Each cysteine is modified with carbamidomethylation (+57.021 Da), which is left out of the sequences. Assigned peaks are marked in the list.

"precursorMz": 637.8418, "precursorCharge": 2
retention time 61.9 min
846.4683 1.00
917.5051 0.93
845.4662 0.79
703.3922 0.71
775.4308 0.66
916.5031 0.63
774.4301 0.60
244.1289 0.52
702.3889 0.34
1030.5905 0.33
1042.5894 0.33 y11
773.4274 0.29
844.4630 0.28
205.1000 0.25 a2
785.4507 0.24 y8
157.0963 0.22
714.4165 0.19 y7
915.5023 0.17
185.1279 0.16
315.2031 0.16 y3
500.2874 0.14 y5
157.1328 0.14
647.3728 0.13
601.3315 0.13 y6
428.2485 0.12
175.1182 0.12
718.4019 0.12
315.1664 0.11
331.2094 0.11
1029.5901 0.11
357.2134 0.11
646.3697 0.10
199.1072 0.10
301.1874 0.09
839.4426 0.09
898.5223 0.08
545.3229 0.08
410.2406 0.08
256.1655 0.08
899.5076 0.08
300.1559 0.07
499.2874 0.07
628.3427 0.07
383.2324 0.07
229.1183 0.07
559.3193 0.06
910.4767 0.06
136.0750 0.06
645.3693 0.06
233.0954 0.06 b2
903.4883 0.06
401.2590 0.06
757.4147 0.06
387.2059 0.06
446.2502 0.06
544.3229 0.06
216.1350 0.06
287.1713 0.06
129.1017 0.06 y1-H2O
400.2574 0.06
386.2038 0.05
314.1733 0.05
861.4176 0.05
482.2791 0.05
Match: TMGSLALTGQPAK, probability 0.90
Chemical formula: C54H95N15O18S; Theoretical neutral mass: 1273.6700 Da; Intensity explained: 13%; Protein match: Acetylornithine aminotransferase (argD, P9WPZ7); Protein positions: 143-155; Species: Mycobacterium tuberculosis; Order taken from the database: T1-M2, G3-L5, G9-Q10, P11-K13
Further peaks fit a co-eluting peptide: SGVLAAAGTVNGVR (2+), giving 175.1182 is y1; 244.1289 is b3; 331.2094 is y3; 357.2134 is b4; 428.2485 is b5; 499.2874 is b6; 544.3229 is y5; 645.3693 is y6; 702.3889 is y7; 773.4274 is y8; 844.4630 is y9; 915.5023 is y10

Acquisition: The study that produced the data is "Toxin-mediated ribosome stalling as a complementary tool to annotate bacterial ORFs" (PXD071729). Species sampled: Mycobacterium tuberculosis H37Rv. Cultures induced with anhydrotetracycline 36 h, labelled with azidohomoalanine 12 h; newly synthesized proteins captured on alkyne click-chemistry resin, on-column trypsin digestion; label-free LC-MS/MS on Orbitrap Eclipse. Protein digestion was performed with trypsin. Run on Orbitrap Eclipse.